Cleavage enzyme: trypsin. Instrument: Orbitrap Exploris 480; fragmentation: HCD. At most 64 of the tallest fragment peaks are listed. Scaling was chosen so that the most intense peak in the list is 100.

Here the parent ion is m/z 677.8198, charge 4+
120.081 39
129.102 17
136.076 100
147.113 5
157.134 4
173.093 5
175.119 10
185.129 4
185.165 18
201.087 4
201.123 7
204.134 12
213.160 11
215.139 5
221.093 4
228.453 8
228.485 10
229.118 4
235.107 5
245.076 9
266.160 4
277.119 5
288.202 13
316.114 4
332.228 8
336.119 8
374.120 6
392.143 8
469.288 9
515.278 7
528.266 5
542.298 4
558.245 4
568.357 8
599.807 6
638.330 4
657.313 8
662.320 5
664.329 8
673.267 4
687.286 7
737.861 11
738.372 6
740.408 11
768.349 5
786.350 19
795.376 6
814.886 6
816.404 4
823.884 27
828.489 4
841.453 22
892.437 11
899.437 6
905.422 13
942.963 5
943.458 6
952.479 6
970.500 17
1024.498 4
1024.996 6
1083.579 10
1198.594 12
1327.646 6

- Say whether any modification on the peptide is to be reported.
  No modification to report.

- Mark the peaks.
  y_1 +K at 147.11 | y_2 +G at 204.13 | y_3 +K at 332.23 | y_4 +H at 469.29 | y_5 +V at 568.36 | y_7 +GD at 740.41 | y_8 +T at 841.45 | y_9 +E at 970.50 | y_10 +L at 1083.58 | y_10(2+) at 542.30 | y_11(2+) +D at 599.81 | y_12 +E at 1327.65 | y_12(2+) at 664.33 | y_13(2+) +F at 737.86 | y_14(2+) +D at 795.38 | y_15(2+) +G at 823.88 | y_16(2+) +Y at 905.42 | b_2 +VL at 213.16 | b_5 +AED at 528.27 | b_6 +E at 657.31 | b_7 +E at 786.35 | b_8 +L at 899.44 | y_1-H2O at 129.10 | y_9-H2O at 952.48 | y_15-H2O(2+) at 814.89 | b_7-H2O at 768.35 | a_2 at 185.17 | int. LA-CO at 157.13 | int. AE-CO at 173.09 | int. LA at 185.13 | int. AE at 201.09 | int. DL-CO at 201.12 | int. YG at 221.09 | int. DL at 229.12 | int. ED at 245.08 | int. HK at 266.16 | int. FE at 277.12 | int. AED at 316.11 | int. YGD at 336.12 | int. EDE at 374.12 | int. DFE at 392.14 | immonium F at 120.08 | immonium Y at 136.08

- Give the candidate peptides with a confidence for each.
  1. VLAEDEELYGDFEDLETGDVHKGK, probability 0.99

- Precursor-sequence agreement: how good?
  The theoretical value, m/z 677.8198, yields a relative error of 0.0 ppm.

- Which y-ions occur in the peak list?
  y1, y2, y3, y4, y5, y7, y8, y9, y10, y11, y12, y13, y14, y15 and y16.

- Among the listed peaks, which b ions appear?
  b2, b5, b6, b7 and b8.